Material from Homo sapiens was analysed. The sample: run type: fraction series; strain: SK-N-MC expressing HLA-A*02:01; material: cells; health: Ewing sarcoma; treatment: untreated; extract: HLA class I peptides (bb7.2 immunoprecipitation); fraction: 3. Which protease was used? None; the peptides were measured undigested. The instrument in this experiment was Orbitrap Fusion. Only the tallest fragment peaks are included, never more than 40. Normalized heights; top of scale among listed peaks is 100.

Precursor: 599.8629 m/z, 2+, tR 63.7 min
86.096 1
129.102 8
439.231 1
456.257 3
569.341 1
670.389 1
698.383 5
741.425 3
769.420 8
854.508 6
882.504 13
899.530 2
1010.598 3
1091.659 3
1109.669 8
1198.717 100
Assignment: RLADLEALKVA
Reliability: very high
Mods: none
Molecular formula: C53H95N15O16
Mass error: +2.6 ppm
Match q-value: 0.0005
From protein: Ribonuclease H2 subunit A (RNASEH2A, O75792)
Protein's organism: Homo sapiens
Precursor neutral mass: 1197.711 Da
Stretches of unproven order: R1-D4
Fragment matches:
86.096 → imm L/I
439.231 → b4-17
456.257 → b4
569.341 → b5
670.389 → a6
698.383 → b6
741.425 → a7
769.420 → b7
854.508 → a8
882.504 → b8
1010.598 → b9
1091.659 → b10-18
1109.669 → b10
1198.717 → p